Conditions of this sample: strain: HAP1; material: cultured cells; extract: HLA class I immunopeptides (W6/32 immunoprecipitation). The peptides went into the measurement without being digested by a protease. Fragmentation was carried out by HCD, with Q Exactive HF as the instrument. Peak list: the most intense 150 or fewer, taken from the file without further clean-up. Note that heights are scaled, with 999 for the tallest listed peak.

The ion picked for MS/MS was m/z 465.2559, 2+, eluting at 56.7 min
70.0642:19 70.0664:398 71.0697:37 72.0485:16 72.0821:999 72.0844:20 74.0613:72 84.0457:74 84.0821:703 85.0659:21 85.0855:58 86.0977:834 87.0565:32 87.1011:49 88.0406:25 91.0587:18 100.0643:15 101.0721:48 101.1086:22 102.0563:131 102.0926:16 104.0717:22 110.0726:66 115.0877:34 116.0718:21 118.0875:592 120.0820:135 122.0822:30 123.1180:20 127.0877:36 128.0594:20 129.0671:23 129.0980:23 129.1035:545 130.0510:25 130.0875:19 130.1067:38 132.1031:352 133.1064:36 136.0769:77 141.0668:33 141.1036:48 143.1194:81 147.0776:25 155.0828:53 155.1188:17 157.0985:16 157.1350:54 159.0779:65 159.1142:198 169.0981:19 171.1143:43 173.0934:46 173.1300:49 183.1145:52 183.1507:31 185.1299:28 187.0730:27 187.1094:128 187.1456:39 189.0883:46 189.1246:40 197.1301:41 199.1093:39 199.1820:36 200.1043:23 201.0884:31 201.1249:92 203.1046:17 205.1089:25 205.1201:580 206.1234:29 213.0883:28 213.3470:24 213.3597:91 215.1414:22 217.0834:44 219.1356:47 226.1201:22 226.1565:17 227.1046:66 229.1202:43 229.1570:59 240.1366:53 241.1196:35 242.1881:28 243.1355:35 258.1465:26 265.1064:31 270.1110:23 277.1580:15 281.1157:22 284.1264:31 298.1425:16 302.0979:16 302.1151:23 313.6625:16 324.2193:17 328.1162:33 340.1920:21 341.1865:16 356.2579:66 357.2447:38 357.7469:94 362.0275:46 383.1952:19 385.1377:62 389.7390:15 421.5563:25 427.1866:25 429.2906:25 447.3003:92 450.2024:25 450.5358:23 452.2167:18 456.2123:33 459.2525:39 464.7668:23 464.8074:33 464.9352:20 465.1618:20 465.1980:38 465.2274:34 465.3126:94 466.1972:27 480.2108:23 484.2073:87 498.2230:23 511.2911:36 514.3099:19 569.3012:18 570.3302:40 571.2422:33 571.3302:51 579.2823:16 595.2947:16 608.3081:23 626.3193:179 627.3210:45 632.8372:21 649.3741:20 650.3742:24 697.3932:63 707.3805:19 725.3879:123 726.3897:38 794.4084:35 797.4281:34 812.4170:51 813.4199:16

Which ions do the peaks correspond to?
118.09: y1, 205.12: y2, 242.19: b2, 511.29: b5, 626.32: b6, 313.66: b6++, 725.39: b7, 812.42: b8, 187.11: y2-H2O, 608.31: b6-H2O, 707.38: b7-H2O, 794.41: b8-H2O, 101.11: a1, 697.39: a7, 127.09: int(GP-CO), 143.12: int(LG-CO), 155.08: int(GP), 171.11: int(LG), 213.09: int(PD), 270.11: int(GPD), 328.12: int(PDD), 383.20: int(LGPD), 385.14: int(GPDD), 427.19: int(PDDV), 70.07: immonium P, 72.08: immonium V, 84.08: immonium K-NH3, 86.10: immonium L/I, 88.04: immonium D, 71.07: immonium P iso1, 85.09: immonium K-NH3 iso1, 87.10: immonium L/I iso1, 206.12: y2 iso1, 627.32: b6 iso1, 726.39: b7 iso1, 813.42: b8 iso1

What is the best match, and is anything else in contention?
KLGPDDVSV [0.99]

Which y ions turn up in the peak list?
y1 and y2.